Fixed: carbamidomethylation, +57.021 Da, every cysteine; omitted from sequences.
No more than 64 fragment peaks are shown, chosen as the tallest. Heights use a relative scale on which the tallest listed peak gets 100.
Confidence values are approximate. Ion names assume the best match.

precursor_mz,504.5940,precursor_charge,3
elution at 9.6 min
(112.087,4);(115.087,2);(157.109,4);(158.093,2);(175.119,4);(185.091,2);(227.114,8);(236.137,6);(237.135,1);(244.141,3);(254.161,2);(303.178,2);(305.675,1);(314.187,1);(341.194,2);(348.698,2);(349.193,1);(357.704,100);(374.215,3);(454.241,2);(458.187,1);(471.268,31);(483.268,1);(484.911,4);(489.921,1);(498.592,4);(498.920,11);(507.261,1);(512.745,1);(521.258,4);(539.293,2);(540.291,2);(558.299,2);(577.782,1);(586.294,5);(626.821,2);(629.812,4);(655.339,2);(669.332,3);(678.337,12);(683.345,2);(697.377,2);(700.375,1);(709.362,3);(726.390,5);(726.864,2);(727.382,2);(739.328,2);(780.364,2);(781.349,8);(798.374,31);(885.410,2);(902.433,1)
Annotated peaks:
imm(R-NH3): 112.087
y1-H2O: 157.109
y1-NH3: 158.093
y1: 175.119
internal PS: 185.091
y5^2: 236.137
b2-NH3: 237.135
internal SR: 244.141
b2: 254.161
y3: 303.178
y6-NH3^2: 305.675
y6^2: 314.187
b3: 341.194
y7-H2O^2: 348.698
y7-NH3^2: 349.193
y7^2: 357.704
y4: 374.215
y5-NH3: 454.241
internal PTSGD: 458.187
y5: 471.268
parent-H2O^3: 498.592
parent-NH3^3: 498.920
b10-NH3^2: 512.745
b10^2: 521.258
b5: 539.293
y12-NH3^2: 577.782
y12^2: 586.294
y13^2: 629.812
b14^2: 669.332
y14^2: 678.337
b7: 683.345
y7-NH3: 697.377
b8-H2O: 780.364
b8-NH3: 781.349
b8: 798.374
b9: 885.410
Putative peptide: RPSPTSGDSRPAAGR (prob. 99%)
Mods: none
Chemical formula: C60H102N24O22
Theoretical neutral mass: 1510.7601 Da
Error: +0.1 ppm
Cleavages seen: 11 of 14
Measured neutral mass: 1510.760 Da
Order not shown by the fragments: P4-T5, S6-G7, A13-G14

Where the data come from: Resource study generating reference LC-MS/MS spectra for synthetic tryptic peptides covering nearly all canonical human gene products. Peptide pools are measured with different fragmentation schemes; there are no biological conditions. Experimental condition: run type: standard. Fragmentation used: HCD. These are synthetic peptides, not a digest.